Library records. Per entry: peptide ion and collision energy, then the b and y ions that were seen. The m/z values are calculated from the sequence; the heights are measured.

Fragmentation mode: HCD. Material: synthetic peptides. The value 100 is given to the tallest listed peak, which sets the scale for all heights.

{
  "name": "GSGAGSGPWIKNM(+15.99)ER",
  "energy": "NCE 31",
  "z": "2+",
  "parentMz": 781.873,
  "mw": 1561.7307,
  "moz": [145.0608, 175.1190, 202.0822, 273.1194, 304.1616, 330.1408, 417.1729, 451.1969, 474.1943, 496.7527, 545.2791, 565.2399, 573.7899, 617.3058, 645.8166, 681.3351, 693.3348, 709.8459, 753.3619, 757.3264, 806.4189, 870.4105, 992.4982, 998.5054, 1089.5510, 1112.5483, 1146.5724, 1233.6045, 1290.6260, 1361.6631, 1388.6263],
  "rel_int": [4, 29, 24, 20, 12, 13, 8, 11, 5, 3, 53, 50, 51, 42, 55, 28, 100, 47, 20, 7, 43, 15, 15, 4, 61, 3, 45, 18, 30, 4, 4],
  "assignment": ["b2", "y1", "b3", "b4", "y2", "b5", "b6", "y3", "b7", "y7²⁺", "y8²⁺", "y4", "y9²⁺", "y10²⁺", "y11²⁺", "y12²⁺", "y5", "y13²⁺", "y14²⁺", "b9", "y6", "b10", "y7", "b11", "y8", "b12", "y9", "y10", "y11", "y12", "b14"]
}

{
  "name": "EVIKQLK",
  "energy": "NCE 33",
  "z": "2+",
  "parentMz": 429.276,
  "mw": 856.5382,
  "moz": [147.1128, 229.1183, 260.1969, 342.2024, 388.2554, 598.3559, 711.4399],
  "rel_int": [98, 25, 28, 23, 100, 28, 13],
  "assignment": ["y1", "b2", "y2", "b3", "y3", "b5", "b6"]
}

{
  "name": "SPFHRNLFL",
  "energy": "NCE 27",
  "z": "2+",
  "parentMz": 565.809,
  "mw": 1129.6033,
  "moz": [132.1019, 185.0921, 279.1703, 332.1605, 370.1854, 400.2323, 426.7274, 469.2194, 473.7665, 500.2616, 522.2929, 625.3205, 662.3984, 739.3634, 799.4573, 852.4475, 946.5258, 999.5159],
  "rel_int": [4, 14, 18, 6, 11, 8, 77, 6, 26, 100, 35, 4, 14, 4, 26, 13, 18, 3],
  "assignment": ["y1", "b2", "y2", "b3", "b6²⁺", "y6²⁺", "b7²⁺", "b4", "y7²⁺", "b8²⁺", "y8²⁺", "b5", "y5", "b6", "y6", "b7", "y7", "b8"]
}

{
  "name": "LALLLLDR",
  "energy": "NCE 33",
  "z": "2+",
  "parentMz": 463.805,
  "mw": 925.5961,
  "moz": [175.1190, 185.1284, 290.1459, 298.2125, 403.2299, 411.2966, 516.3140, 629.3981, 742.4822, 813.5193],
  "rel_int": [30, 59, 8, 30, 33, 6, 100, 100, 89, 47],
  "assignment": ["y1", "b2", "y2", "b3", "y3", "b4", "y4", "y5", "y6", "y7"]
}

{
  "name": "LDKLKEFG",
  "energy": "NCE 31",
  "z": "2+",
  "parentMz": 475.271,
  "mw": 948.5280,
  "moz": [223.1077, 229.1183, 352.1503, 357.2133, 361.2158, 364.2211, 418.7292, 437.7553, 470.2973, 480.2453, 593.3293, 721.4243, 727.4349, 836.4512],
  "rel_int": [50, 35, 8, 22, 66, 7, 76, 22, 27, 54, 77, 82, 21, 100],
  "assignment": ["y2", "b2", "y3", "b3", "y6²⁺", "b6²⁺", "y7²⁺", "b7²⁺", "b4", "y4", "y5", "y6", "b6", "y7"]
}

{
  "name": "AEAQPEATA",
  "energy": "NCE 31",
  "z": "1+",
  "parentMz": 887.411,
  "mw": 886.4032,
  "moz": [191.1026, 201.0870, 262.1397, 272.1241, 391.1823, 400.1827, 488.2351, 497.2354, 626.2780, 687.3308, 697.3151, 798.3629],
  "rel_int": [3, 31, 5, 14, 3, 11, 100, 5, 4, 2, 5, 2],
  "assignment": ["y2", "b2", "y3", "b3", "y4", "b4", "y5", "b5", "b6", "y7", "b7", "b8"]
}

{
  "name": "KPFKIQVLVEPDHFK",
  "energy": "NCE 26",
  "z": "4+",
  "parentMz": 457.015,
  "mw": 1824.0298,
  "moz": [147.1128, 216.1237, 226.1550, 294.1812, 307.7049, 322.1635, 373.2234, 386.6848, 421.2683, 431.2401, 436.2191, 477.8104, 492.7611, 501.3184, 511.2926, 527.3446, 533.9680, 546.2671, 560.3154, 566.3189, 591.8659, 643.3198, 697.9058, 726.9141, 742.4610, 772.3624, 800.4483, 841.5294, 871.4308, 954.6135, 984.5149],
  "rel_int": [11, 8, 5, 12, 1, 75, 8, 3, 11, 21, 3, 41, 5, 4, 5, 51, 4, 16, 18, 100, 20, 90, 4, 3, 2, 19, 4, 4, 19, 4, 5],
  "assignment": ["y1", "y3²⁺", "b2", "y2", "b5²⁺", "y5²⁺", "b3", "y6²⁺", "b7²⁺", "y3", "y7²⁺", "b8²⁺", "y8²⁺", "b4", "b13³⁺", "b9²⁺", "y13³⁺", "y4", "b14³⁺", "y14³⁺", "b10²⁺", "y5", "b12²⁺", "y12²⁺", "b6", "y6", "y13²⁺", "b7", "y7", "b8", "y8"]
}

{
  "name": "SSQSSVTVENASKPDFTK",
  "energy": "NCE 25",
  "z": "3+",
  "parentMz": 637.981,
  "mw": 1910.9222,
  "moz": [175.0713, 303.1299, 390.1619, 395.2289, 477.1940, 504.2614, 568.7828, 607.3086, 618.3170, 668.8408, 718.3750, 761.8910, 805.4070, 822.4356, 869.4363, 912.9523, 1007.5156, 1136.5582],
  "rel_int": [12, 5, 6, 2, 2, 2, 8, 7, 11, 41, 28, 43, 100, 3, 32, 3, 3, 4],
  "assignment": ["b2", "b3", "b4", "y3", "b5", "y9²⁺", "y10²⁺", "y5", "y11²⁺", "y12²⁺", "y13²⁺", "y14²⁺", "y15²⁺", "y7", "y16²⁺", "y17²⁺", "y9", "y10"]
}

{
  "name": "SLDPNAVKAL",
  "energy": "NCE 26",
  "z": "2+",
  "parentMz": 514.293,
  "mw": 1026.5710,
  "moz": [132.1019, 201.1234, 203.1390, 308.1949, 316.1503, 331.2340, 356.7213, 414.2347, 430.3024, 448.7455, 501.3395, 598.2831, 615.3824, 697.3515, 712.4352, 825.4465, 827.4622, 896.4836],
  "rel_int": [7, 64, 10, 1, 64, 25, 86, 40, 11, 3, 8, 5, 9, 13, 100, 1, 57, 5],
  "assignment": ["y1", "b2", "y2", "y6²⁺", "b3", "y3", "y7²⁺", "y8²⁺", "y4", "b9²⁺", "y5", "b6", "y6", "b7", "y7", "b8", "y8", "b9"]
}